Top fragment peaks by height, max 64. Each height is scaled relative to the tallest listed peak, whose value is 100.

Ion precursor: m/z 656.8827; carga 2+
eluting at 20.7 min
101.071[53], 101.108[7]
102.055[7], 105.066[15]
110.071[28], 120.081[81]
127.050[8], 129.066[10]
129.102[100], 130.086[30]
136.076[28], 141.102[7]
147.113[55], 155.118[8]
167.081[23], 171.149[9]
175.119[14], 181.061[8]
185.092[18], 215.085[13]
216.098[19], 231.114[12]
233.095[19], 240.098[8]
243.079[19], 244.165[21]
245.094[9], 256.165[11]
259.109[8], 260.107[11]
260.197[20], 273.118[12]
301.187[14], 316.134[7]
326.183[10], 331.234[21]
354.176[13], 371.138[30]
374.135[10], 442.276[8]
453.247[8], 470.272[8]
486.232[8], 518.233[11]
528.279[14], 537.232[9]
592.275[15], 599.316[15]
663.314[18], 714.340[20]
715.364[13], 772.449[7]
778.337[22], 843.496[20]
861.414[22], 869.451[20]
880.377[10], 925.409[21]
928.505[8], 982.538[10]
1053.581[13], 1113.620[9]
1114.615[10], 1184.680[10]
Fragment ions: {"147.113": "y1 +K", "260.197": "y2 +L", "331.234": "y3 +A", "772.449": "y8", "843.496": "y9 +A", "1113.620": "y12 +GNV", "1184.680": "y13 +A", "470.272": "b5", "869.451": "b10", "982.538": "b11 +I", "1053.581": "b12 +A", "129.102": "y1-H2O", "130.086": "y1-NH3", "354.176": "b4-NH3", "453.247": "b5-NH3", "101.108": "a1", "442.276": "a5", "256.165": "internal AIA", "102.055": "Imm-E", "1114.615": "y12 iso1"}
ID: KAGNVAAEGAIALK
Confidence: likely
Alternative assignments: KAGNVAAEGAIAIK [long shot]
I/L variants: identical fragment masses.
Observed mass: 1311.751 Da

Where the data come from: The peptides result from digestion with trypsin. Instrument | Q Exactive.